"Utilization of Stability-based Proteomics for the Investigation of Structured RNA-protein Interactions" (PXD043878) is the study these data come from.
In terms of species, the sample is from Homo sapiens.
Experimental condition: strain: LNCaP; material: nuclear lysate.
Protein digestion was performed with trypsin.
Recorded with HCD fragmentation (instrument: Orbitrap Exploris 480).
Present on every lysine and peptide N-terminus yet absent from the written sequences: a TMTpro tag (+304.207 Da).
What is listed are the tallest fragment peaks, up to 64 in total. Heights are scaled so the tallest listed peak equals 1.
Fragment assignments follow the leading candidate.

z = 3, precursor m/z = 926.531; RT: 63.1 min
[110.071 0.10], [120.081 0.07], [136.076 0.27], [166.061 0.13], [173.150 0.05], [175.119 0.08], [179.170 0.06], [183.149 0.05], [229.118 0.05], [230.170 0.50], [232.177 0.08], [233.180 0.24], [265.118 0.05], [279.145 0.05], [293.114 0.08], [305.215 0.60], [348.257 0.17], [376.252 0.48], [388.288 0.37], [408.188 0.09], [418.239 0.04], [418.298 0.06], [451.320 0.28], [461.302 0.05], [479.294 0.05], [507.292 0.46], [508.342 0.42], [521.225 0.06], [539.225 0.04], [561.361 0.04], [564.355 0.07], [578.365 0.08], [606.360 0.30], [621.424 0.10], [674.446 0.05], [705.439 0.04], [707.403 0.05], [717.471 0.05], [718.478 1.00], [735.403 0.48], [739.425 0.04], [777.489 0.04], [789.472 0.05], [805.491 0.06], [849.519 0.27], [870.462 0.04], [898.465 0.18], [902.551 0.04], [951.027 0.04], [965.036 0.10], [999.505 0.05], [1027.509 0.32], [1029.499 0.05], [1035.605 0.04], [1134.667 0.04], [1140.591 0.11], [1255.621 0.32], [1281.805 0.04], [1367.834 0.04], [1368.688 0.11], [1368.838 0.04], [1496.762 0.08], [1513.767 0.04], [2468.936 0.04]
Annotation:
451.320,y1 +K
508.342,y2 +G
621.424,y3 +L
718.478,y4 +P
849.519,y5 +M
705.439,y7 2+ +QK
376.252,b1 +A
507.292,b2 +M
606.360,b3 +V
735.403,b4 +E
898.465,b5 +Y
1027.509,b6 +E
1140.591,b7 +I
1255.621,b8 +D
1496.762,b10 +LQ
965.036,b11 2+ +K
348.257,a1
479.294,a2
578.365,a3
707.403,a4
229.118,int VE
265.118,int EY-CO
293.114,int EY
521.225,int VEYE
805.491,int LQKM
136.076,Imm-Y
305.215,whole tag
Proposed peptide: AMVEYEIDLQKMPLGK
Match confidence: confident, 99%
Mods: only the fixed ones | Theoretical neutral mass: 2776.5689 Da | Intensity explained: 69% | Bond coverage: 15 of 15 | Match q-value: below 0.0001 | From protein: Poly [ADP-ribose] polymerase 1 (PARP1, P09874) | Precursor neutral mass: 2776.571 Da